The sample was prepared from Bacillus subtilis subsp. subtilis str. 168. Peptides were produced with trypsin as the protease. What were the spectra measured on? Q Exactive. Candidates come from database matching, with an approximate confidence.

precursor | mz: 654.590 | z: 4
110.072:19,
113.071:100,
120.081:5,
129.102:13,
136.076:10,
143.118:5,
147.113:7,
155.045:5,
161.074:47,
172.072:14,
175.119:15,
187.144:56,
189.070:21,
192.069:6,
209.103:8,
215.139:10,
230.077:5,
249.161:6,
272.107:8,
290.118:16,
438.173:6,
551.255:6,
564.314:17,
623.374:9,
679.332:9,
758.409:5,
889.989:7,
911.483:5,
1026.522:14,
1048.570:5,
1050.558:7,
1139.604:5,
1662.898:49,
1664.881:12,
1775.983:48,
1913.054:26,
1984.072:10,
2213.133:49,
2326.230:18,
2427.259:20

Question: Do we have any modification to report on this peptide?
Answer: No, nothing to report.

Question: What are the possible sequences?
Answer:
#1 GMTLNDAHIFVRPDQIKDEFIR - 0.99

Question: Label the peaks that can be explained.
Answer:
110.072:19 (imm(H)),
113.071:100 (?),
120.081:5 (imm(F)),
129.102:13 (?),
136.076:10 (?),
143.118:5 (?),
147.113:7 (?),
155.045:5 (?),
161.074:47 (a(2)),
172.072:14 (?),
175.119:15 (y(1)),
187.144:56 (int TL-CO),
189.070:21 (b(2)),
192.069:6 (?),
209.103:8 (int AH),
215.139:10 (int TL),
230.077:5 (int ND),
249.161:6 (?),
272.107:8 (b(3)-H2O),
290.118:16 (b(3)),
438.173:6 (int NDAH),
551.255:6 (?),
564.314:17 (y(4)),
623.374:9 (?),
679.332:9 (y(5)),
758.409:5 (y(12)++),
889.989:7 (?),
911.483:5 (?),
1026.522:14 (b(18)++),
1048.570:5 (y(8)),
1050.558:7 (?),
1139.604:5 (?),
1662.898:49 (y(13)),
1664.881:12 (?),
1775.983:48 (y(14)),
1913.054:26 (y(15)),
1984.072:10 (y(16)),
2213.133:49 (y(18)),
2326.230:18 (y(19)),
2427.259:20 (y(20))

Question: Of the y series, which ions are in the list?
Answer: y1, y4, y5, y8, y12, y13, y14, y15, y16, y18, y19 and y20.

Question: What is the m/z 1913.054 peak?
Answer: The signal at m/z 1913.054 corresponds to y(15), namely the last 15 residues (HIFVRPDQIKDEFIR), charge 1+.